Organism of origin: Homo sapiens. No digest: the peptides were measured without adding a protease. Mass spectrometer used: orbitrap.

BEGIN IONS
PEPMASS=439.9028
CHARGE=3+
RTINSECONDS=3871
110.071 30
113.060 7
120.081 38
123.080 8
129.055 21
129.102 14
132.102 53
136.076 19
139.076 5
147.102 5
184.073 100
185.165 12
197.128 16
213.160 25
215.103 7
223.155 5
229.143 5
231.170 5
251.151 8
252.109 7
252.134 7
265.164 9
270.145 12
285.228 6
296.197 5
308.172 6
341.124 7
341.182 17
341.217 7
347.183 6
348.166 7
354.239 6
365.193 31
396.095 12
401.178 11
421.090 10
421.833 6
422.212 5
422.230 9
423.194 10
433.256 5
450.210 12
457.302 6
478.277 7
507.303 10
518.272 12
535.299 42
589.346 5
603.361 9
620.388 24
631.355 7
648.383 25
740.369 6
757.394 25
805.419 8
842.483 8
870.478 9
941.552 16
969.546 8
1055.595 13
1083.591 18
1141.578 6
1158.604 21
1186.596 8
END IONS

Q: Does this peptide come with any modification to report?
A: No modifications to list.

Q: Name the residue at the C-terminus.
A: Leucine or isoleucine, L/I.

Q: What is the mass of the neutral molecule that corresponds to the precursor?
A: The m/z less the proton mass (1.00728), all multiplied by 3, is 1316.687 Da.

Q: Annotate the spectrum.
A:
- 132.10: y1 +L
- 401.18: b3 +RED
- 757.39: b6 +LSR
- 870.48: b7 +L
- 969.55: b8 +V
- 1083.59: b9 +N
- 1186.60: b10 +C
- 740.37: b6-17
- 842.48: a7
- 941.55: a8
- 1055.60: a9
- 1158.60: a10

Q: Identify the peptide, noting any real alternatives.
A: {"REDLSRLVNCL": "almost certain"}